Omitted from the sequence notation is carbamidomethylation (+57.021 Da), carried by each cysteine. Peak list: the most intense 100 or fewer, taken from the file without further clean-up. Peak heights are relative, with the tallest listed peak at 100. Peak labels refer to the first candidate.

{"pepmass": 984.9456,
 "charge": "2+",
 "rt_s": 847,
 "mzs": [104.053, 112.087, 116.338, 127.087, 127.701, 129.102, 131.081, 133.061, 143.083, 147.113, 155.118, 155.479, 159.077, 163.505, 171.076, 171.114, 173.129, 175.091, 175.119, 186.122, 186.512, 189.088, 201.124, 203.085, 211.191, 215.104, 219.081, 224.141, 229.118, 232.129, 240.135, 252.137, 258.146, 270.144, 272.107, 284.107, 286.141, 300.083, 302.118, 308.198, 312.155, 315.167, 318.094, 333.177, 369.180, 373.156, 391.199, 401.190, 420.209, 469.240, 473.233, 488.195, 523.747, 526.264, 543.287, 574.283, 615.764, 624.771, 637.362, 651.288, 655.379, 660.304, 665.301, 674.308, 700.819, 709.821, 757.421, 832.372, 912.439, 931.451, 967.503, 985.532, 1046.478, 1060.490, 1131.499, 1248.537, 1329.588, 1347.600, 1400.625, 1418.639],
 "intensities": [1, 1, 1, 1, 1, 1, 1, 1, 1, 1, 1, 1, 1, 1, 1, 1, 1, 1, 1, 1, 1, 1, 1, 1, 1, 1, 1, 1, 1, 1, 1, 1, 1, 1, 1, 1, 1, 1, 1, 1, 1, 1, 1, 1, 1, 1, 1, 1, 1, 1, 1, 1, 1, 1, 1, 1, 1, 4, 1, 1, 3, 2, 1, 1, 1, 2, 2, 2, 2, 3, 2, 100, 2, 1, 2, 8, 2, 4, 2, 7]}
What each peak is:
133.061 y1
232.129 y2
333.177 y3
420.209 y4
159.077 b2
473.233 b5
574.283 b6
832.372 b9
931.451 b10
1046.478 b11
523.747 b11²⁺
1248.537 b13
624.771 b13²⁺
1347.600 b14
674.308 b14²⁺
1418.639 b15
709.821 b15²⁺
215.104 y2-NH3
315.167 y3-H2O
615.764 b13-H2O²⁺
1329.588 b14-H2O
665.301 b14-H2O²⁺
1400.625 b15-H2O
700.819 b15-H2O²⁺
131.081 a2
171.076 internal ST-H2O
171.114 internal VA
173.129 internal TV-CO
175.091 internal AM-CO
189.088 internal ST
201.124 internal TV
203.085 internal AM
219.081 internal MS
240.135 internal EK-H2O
258.146 internal EK
286.141 internal DVA
300.083 internal DSD-H2O
318.094 internal DSD
104.053 Imm-M
Peptide call: SAEKGTGSNVDSDVAMSTVN
Estimated confidence: near certain
Other candidates: -
Modifications: none
Calculated mass: 1967.8742 Da
Mass error: +1.2 ppm
Cleavages seen: 13 of 19
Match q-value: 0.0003

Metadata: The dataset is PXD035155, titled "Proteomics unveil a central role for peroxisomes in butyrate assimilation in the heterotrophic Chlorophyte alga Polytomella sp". The sample was sourced from Polytomella sp. SAG 198.80. Experimental condition: strain: SAG 198.80; material: cells; medium: HBP medium with butyrate (1 gC/L); time: exponential growth phase. Protease used: trypsin. Instrument = Q Exactive HF.